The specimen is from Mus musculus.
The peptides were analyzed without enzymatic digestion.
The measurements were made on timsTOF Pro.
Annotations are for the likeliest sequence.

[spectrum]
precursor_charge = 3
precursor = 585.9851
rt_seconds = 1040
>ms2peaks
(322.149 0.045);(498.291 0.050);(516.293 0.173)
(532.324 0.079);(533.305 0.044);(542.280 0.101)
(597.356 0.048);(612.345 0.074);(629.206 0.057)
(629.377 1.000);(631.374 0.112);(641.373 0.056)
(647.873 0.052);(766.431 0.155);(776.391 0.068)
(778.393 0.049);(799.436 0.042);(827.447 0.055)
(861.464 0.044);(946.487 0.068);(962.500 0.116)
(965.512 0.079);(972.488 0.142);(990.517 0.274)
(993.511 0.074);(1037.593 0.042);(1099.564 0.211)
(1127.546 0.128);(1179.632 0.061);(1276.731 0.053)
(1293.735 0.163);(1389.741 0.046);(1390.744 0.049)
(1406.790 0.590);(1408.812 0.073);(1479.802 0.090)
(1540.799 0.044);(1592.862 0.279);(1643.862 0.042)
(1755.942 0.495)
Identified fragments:
629.38: y5
1406.79: y12
1755.94: p
1592.86: y13
990.52: b8
766.43: y6
972.49: b8-H2O
1127.55: b9
532.32: y4
612.35: y5-NH3
776.39: b6
597.36: y10++
322.15: a2
1037.59: y9
Leading candidate: YWNVRGLTHPIRML (0.99)
Mods: none
Molecular formula: C81H126N24O18S
Theoretical neutral mass: 1754.9403 Da
Matched intensity: 63%
From protein: Glutathione S-transferase Mu 1 (Gstm1, P10649)
Organism: Mus musculus
Observed mass: 1754.933 Da
Residues the ladder does not order: N3-V4, L7-T8, I11-L14